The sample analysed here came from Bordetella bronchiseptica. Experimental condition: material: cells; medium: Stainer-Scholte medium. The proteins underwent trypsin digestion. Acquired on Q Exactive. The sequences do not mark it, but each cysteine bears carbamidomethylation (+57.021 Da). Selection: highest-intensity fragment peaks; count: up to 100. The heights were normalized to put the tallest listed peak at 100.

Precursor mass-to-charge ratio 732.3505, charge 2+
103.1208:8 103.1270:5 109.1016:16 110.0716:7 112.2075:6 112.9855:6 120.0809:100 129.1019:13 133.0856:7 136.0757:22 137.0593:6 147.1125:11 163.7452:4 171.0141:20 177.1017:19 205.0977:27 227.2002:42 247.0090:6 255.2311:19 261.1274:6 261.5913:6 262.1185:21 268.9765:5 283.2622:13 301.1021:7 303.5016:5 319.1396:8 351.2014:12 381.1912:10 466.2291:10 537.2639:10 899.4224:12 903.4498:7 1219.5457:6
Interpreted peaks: y1 +K 147.1125; y3 +GF 351.2014; y4 +D 466.2291; y5 +A 537.2639; y8 +NTF 899.4224; b2 +FG 205.0977; b3 +G 262.1185; y1-H2O 129.1019; a2 177.1017; int. GGFG 319.1396; F immonium 120.0809
Best hit: FGGFGVNTFADGFK
Confidence in the match: 0.99
Mods: none; Molecular formula: C70H94N16O19; Calculated monoisotopic mass: 1462.6881 Da; Explained intensity: 51%; Backbone bonds with an ion: 7 of 13; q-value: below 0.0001; Observed mass: 1462.686 Da; Stretches of unproven order: F1-G2, F4-V6, N7-F9, G12-F13